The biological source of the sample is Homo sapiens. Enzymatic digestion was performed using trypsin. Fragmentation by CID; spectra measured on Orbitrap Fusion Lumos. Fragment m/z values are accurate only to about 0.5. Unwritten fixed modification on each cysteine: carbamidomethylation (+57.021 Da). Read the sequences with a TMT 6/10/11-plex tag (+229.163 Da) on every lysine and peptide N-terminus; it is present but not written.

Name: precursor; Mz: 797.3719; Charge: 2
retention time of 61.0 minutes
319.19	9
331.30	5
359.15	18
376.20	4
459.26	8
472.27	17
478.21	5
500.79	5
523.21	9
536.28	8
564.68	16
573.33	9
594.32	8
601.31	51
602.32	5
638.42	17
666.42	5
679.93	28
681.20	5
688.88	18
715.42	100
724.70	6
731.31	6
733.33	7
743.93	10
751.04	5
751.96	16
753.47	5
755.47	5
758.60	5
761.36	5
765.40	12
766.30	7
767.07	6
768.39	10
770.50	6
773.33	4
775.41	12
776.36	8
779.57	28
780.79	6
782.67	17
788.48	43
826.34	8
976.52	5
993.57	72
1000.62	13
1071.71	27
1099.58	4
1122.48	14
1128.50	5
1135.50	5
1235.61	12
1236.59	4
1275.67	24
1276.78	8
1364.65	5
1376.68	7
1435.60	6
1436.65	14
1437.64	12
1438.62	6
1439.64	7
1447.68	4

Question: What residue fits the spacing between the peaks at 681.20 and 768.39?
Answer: The step is 87.19; serine (S) has residue mass 87.03 and matches it.

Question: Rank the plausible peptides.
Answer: ELEPQSWCCR, very high, 99%

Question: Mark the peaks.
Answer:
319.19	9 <unassigned>
331.30	5 <a1>
359.15	18 <b1>
376.20	4 <unassigned>
459.26	8 <unassigned>
472.27	17 <b2>
478.21	5 <y3-17>
500.79	5 <unassigned>
523.21	9 <unassigned>
536.28	8 <unassigned>
564.68	16 <unassigned>
573.33	9 <a3>
594.32	8 <unassigned>
601.31	51 <b3>
602.32	5 <b3 iso1>
638.42	17 <unassigned>
666.42	5 <unassigned>
679.93	28 <unassigned>
681.20	5 <y4>
688.88	18 <unassigned>
715.42	100 <unassigned>
724.70	6 <unassigned>
731.31	6 <unassigned>
733.33	7 <unassigned>
743.93	10 <unassigned>
751.04	5 <unassigned>
751.96	16 <unassigned>
753.47	5 <unassigned>
755.47	5 <unassigned>
758.60	5 <unassigned>
761.36	5 <unassigned>
765.40	12 <unassigned>
766.30	7 <unassigned>
767.07	6 <unassigned>
768.39	10 <y5>
770.50	6 <unassigned>
773.33	4 <unassigned>
775.41	12 <unassigned>
776.36	8 <unassigned>
779.57	28 <unassigned>
780.79	6 <unassigned>
782.67	17 <unassigned>
788.48	43 <precursor-18^2>
826.34	8 <b5>
976.52	5 <y7-17>
993.57	72 <y7>
1000.62	13 <unassigned>
1071.71	27 <unassigned>
1099.58	4 <b7>
1122.48	14 <y8>
1128.50	5 <unassigned>
1135.50	5 <unassigned>
1235.61	12 <y9>
1236.59	4 <y9 iso1>
1275.67	24 <unassigned>
1276.78	8 <unassigned>
1364.65	5 <unassigned>
1376.68	7 <unassigned>
1435.60	6 <unassigned>
1436.65	14 <unassigned>
1437.64	12 <unassigned>
1438.62	6 <unassigned>
1439.64	7 <unassigned>
1447.68	4 <unassigned>

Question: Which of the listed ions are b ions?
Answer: b1, b2, b3, b5 and b7.